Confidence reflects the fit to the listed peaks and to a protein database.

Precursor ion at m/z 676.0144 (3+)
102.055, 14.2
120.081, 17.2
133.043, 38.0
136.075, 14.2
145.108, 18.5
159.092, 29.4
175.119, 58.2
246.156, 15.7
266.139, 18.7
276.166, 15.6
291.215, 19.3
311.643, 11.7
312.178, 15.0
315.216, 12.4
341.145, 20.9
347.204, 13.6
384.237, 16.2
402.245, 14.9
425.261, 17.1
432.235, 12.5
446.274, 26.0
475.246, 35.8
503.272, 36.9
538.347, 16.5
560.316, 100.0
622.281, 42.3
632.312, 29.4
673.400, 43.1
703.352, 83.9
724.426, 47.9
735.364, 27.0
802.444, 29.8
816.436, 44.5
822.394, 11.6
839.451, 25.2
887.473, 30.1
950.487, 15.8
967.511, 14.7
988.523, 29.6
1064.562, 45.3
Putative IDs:
1. [iTRAQ4plex]-TTVNLEC[Carbamidomethyl]PQDWLLHR [high, 99%]
Calculated mass: 2025.0224 Da
Mass error: -0.5 ppm
Intensity explained: 54%
Bonds covered: 14 of 14
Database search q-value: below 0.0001
Observed mass: 2025.021 Da
Peaks accounted for: 560.32 [b4], 175.12 [y1], 724.43 [y5], 1064.56 [y8], 673.40 [b5], 133.04 [imm C(cam)], 802.44 [b6], 159.09 [imm W], 446.27 [b3], 839.45 [y6], 341.15 [internal PQD], 145.11 [whole tag], 425.26 [y3], 538.35 [y4], 950.49 [y7-NH3], 246.16 [b1], 312.18 [y2], 967.51 [y7], 102.06 [imm E], 347.20 [b2]

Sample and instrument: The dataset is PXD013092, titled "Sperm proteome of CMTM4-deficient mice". This one is from Mus musculus. The sample: material: sperm; itraq mix: Cmtm4 knockout and wild type. Proteins were subjected to digestion with trypsin. These spectra were measured on Q Exactive.